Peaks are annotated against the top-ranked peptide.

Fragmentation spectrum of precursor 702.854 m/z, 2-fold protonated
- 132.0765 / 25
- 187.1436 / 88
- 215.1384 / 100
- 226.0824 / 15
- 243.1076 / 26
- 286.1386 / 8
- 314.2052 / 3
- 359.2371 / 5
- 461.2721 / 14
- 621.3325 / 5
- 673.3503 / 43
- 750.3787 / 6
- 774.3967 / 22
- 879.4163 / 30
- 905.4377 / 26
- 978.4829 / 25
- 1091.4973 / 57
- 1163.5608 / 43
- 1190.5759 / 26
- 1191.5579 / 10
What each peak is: 461.27 y5; 673.35 y7; 774.40 y8; 905.44 y9; 1091.50 y11; 1190.58 y12; 215.14 b2; 314.21 b3; 187.14 a2; 286.14 VGE internal
Best match: TLVGEMTPDAGSVK
Est. probability: 90%
Elemental formula: C59H101N15O22S; Theoretical neutral mass: 1403.6966 Da; Order not fixed by the main ion series: T1-L2, G4-E5, P8-D9, A10-K14
Apparently also in the isolation window: NQGQVEEFDAIR [z=2] - 243.11 b2; 359.24 y3; 621.33 y5; 750.38 y6; 879.42 y7; 978.48 y8; 1163.56 y10

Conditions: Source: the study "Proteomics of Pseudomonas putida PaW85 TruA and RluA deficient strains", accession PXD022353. The sample comes from Pseudomonas putida KT2440. Sample details: strain: PaW85 (KT2440 isogenic); material: whole cells; genotype: wild type; medium: M9 glucose + casamino acids; time: mid-log phase. Cleavage enzyme: trypsin. Measured on LTQ Orbitrap XL.